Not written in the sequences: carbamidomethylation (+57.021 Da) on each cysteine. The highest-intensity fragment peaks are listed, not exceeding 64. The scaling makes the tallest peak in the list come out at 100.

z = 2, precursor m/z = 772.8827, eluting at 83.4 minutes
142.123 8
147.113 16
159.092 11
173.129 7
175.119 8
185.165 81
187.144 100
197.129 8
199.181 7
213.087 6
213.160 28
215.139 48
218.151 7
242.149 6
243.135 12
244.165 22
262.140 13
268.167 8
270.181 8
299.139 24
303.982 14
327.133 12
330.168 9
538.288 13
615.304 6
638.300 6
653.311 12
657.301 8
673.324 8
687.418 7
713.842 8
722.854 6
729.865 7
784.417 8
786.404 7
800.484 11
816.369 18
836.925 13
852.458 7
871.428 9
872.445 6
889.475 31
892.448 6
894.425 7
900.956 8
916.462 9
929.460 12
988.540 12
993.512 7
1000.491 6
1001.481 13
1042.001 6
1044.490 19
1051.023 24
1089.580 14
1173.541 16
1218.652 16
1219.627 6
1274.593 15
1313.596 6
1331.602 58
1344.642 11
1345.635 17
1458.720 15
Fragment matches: 175.119 (y1), 299.139 (a2), 327.133 (b2), 687.418 (y6), 872.445 (y8-NH3), 889.475 (y8), 988.540 (y9), 1089.580 (y10)
Top candidate: YYETVSDVLNSVR, strong
Molecular formula: C68H105N17O24; Mass error: -0.6 ppm; Matched intensity: 12%; Backbone bonds with an ion: 6 of 12; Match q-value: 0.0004; Source protein: Conserved oligomeric Golgi complex subunit 2 (COG2, F1MQ89); Residues: 646-658; Observed mass: 1543.751 Da
Further peaks fit a co-eluting peptide: VLGTEDLYDYIDK [z=2] - 147.113 (y1), 213.160 (b2), 262.140 (y2), 270.181 (b3), 538.288 (y4), 653.311 (y5), 929.460 (y7), 1044.490 (y8), 1331.602 (y11)

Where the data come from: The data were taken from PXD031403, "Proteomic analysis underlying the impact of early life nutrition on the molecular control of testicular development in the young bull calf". Source organism: Bos taurus. The sample: material: testes parenchyma. The proteins underwent trypsin digestion. MS2 spectra: HCD, acquired on Q Exactive.